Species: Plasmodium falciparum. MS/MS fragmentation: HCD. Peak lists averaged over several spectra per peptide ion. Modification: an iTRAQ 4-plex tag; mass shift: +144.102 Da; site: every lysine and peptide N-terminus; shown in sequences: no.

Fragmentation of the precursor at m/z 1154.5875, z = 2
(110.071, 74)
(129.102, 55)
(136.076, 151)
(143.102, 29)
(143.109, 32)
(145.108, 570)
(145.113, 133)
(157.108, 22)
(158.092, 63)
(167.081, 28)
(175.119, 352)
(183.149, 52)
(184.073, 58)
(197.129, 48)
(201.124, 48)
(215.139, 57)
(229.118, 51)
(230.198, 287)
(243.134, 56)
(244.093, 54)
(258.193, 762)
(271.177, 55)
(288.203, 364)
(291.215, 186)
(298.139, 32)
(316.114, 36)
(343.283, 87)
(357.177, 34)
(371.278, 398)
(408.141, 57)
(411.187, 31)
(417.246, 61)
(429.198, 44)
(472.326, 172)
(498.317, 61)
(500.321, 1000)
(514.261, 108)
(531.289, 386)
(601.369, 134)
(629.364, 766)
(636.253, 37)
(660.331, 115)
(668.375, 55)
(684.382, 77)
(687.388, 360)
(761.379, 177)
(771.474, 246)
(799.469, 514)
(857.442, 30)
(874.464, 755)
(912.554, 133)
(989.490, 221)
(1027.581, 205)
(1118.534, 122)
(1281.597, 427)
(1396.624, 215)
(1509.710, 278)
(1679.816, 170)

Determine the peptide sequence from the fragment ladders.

Charge 2+ and m/z 1154.5875 put the neutral mass of the precursor at 2307.160 Da.

From the C-terminus, the y series, with water plus one proton (19.018) as its origin:
y1 175.119: +156.101 = R
y2 288.203: +113.084 = L/I
y3 417.246: +129.043 = E
y4 531.289: +114.043 = N
y5 660.331: +129.042 = E
y6 761.379: +101.048 = T
y7 874.464: +113.085 = L/I
y8 989.490: +115.026 = D
y9 1118.534: +129.044 = E
y10 1281.597: +163.063 = Y
y11 1396.624: +115.027 = D
y12 1509.710: +113.086 = L/I
y14 1679.816: +170.106 = tentatively A + V, or G + L/I, order unknown
From: last y ion; to: whole peptide (MH+); difference: 628.35 = an open gap

b ladder, read from the N-terminal end, beginning with a proton (1.007):
b1 258.193: +257.186 = L/I with the terminal +144.10
b2 371.278: +113.085 = L/I
b3 500.321: +129.043 = E
b4 629.364: +129.043 = E
b6 799.469: +170.105 = tentatively A + V, or G + L/I, order unknown
b7 912.554: +113.085 = L/I
b8 1027.581: +115.027 = D

Combined: LLEE[170.105 Da]LDYEDLTENELR. These steps give only the mass of each gap. Read L as L or I.

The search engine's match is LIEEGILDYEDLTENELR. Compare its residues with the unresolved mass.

GI accounts for the 170.105 gap (calc. 170.106).
Peptide mass: 2307.160 Da (calculated).

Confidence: high
Ions assigned: 175.119 y1 | 288.203 y2 | 417.246 y3 | 531.289 y4 | 660.331 y5 | 761.379 y6 | 874.464 y7 | 989.490 y8 | 1118.534 y9 | 1281.597 y10 | 1396.624 y11 | 1509.710 y12 | 1679.816 y14 | 258.193 b1 | 371.278 b2 | 500.321 b3 | 629.364 b4 | 799.469 b6 | 912.554 b7 | 1027.581 b8 | 157.108 y1-18 | 158.092 y1-17 | 271.177 y2-17 | 514.261 y4-17 | 857.442 y7-17 | 668.375 b5-18 | 230.198 a1 | 343.283 a2 | 472.326 a3 | 601.369 a4 | 771.474 a6 | 197.129 int(LT-18) | 201.124 int(LD-28) | 215.139 int(LT) | 229.118 int(LD) | 243.134 int(IE) | 244.093 int(EN) | 316.114 int(EEG) | 357.177 int(NEL) | 408.141 int(DYE) | 429.198 int(IEEG) | 136.076 immonium Y | 145.108 whole tag